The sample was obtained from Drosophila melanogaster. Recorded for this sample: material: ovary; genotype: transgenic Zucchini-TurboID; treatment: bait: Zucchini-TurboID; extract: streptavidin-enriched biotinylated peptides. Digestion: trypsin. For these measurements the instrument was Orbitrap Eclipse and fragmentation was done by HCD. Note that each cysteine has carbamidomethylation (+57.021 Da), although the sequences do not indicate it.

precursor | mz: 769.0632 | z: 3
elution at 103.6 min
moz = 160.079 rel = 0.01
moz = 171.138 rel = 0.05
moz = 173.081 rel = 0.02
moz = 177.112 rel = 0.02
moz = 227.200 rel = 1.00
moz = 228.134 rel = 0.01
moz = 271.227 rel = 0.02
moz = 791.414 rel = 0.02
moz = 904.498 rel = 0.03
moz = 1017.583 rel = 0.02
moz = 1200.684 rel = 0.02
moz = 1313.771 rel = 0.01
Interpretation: INALTAAAEAACMILSVDETIK
Posterior probability: 60%
Next best: something else (40%)
What each peak is: y7 = 791.414 | y8 = 904.498 | y9 = 1017.583 | b2 = 228.134